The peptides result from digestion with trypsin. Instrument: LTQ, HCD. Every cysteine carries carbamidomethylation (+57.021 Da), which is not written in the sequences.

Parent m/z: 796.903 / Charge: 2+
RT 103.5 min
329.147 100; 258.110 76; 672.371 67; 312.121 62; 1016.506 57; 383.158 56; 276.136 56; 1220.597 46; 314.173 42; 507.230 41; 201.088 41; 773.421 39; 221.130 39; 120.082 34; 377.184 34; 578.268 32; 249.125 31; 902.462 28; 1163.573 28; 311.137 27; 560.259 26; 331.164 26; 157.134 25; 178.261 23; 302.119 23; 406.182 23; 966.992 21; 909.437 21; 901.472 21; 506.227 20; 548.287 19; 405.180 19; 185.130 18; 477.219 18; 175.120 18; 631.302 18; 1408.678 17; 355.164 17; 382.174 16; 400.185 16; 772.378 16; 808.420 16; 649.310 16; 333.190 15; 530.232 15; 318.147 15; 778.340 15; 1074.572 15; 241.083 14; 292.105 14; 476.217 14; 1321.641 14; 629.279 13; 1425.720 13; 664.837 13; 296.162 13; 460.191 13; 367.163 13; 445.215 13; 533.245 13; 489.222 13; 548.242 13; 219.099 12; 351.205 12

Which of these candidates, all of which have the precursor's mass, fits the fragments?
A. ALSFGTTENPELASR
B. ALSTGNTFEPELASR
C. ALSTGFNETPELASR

Answer: C (ALSTGFNETPELASR). Matching b and y ions: 7 for A, 8 for B and 11 for C.

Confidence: firm
Identified fragments:
- 175.120: y(1)
- 333.190: y(3)
- 672.371: y(6)
- 773.421: y(7)
- 902.462: y(8)
- 1016.506: y(9)
- 1163.573: y(10)
- 1220.597: y(11)
- 1321.641: y(12)
- 1408.678: y(13)
- 185.130: b(2)
- 157.134: a(2)
- 296.162: int ELA-H2O
- 314.173: int ELA
- 120.082: imm F